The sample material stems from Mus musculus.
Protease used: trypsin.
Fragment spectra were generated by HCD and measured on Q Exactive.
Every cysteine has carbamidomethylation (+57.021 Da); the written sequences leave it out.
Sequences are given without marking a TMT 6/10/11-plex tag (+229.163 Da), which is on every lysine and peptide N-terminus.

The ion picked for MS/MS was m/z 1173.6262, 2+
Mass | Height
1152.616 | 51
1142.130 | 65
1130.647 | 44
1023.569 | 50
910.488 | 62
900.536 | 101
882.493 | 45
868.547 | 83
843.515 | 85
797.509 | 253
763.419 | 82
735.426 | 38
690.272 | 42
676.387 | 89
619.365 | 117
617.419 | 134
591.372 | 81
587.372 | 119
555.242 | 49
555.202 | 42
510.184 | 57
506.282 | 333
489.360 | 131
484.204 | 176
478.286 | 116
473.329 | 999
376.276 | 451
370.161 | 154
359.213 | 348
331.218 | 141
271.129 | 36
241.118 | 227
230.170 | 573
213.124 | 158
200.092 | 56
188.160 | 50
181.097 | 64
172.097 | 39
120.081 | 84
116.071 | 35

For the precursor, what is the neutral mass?
Neutral mass = 2 × (m/z − 1.00728) = 2345.238 Da.

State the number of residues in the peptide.
17 residues.

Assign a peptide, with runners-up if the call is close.
EFIGSFLEM(+15.99)FGPEGALK [99%]

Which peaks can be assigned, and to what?
120.081 -> Imm-F | 230.170 -> intact tag | 331.218 -> a1 | 359.213 -> b1 | 376.276 -> y1 | 478.286 -> a2 | 489.360 -> y2 | 506.282 -> b2 | 591.372 -> a3 | 617.419 -> y4 | 619.365 -> b3 | 676.387 -> b4 | 735.426 -> a5 | 763.419 -> b5 | 843.515 -> y6 | 882.493 -> a6 | 900.536 -> y7 | 910.488 -> b6 | 1023.569 -> b7 | 1130.647 -> y9-CH4SO | 1152.616 -> b8

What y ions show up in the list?
y1, y2, y4, y6 and y7.

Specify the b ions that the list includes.
b1, b2, b3, b4, b5, b6, b7 and b8.